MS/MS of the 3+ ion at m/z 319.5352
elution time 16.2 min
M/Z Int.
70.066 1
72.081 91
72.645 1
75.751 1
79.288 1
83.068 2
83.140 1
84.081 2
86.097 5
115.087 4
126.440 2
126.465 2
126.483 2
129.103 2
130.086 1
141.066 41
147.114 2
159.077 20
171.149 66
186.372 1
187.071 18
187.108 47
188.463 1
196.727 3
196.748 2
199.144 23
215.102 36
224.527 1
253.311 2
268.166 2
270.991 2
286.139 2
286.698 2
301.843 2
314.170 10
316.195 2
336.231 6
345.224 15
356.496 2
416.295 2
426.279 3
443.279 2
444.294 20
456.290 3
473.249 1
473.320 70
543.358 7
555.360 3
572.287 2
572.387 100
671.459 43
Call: ADVVVGLRK, high, 99%
Mods: none | Theoretical neutral mass: 955.5815 Da | Error: +2.4 ppm | Backbone bonds with an ion: 7 of 8 | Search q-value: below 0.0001 | From protein: Sugar phosphate phosphatase (SMACR_08203, A0A8S8ZD29) | Protein positions: 434-442 | Species: Sordaria macrospora | Neutral mass: 955.584 Da | Residues whose order the peaks leave open: L7-R8
Explained peaks: {"72.081": "Imm-V", "84.081": "Imm-K-NH3", "86.097": "Imm-L/I", "129.103": "y(1)-H2O", "130.086": "y(1)-NH3", "147.114": "y(1)", "159.077": "a(2)", "171.149": "VV-CO internal", "187.071": "b(2)", "187.108": "DV-CO internal", "199.144": "VV internal", "215.102": "DV internal", "286.139": "b(3)", "286.698": "y(5) 2+", "314.170": "DVV internal", "336.231": "y(6) 2+", "416.295": "y(3)", "426.279": "VGLR internal", "443.279": "y(8) 2+", "456.290": "y(4)-NH3", "473.320": "y(4)", "555.360": "y(5)-NH3", "572.387": "y(5)", "671.459": "y(6)"}

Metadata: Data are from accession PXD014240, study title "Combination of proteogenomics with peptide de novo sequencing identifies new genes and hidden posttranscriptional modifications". In terms of species, the sample is from Sordaria macrospora. Experimental condition: strain: R19027 (wild type); genotype: wild type; genome: PRJNA391581; material: mycelium; time: 7 days; medium: BMM liquid medium; method: trypsin digestion, pH 8. Digestion: trypsin.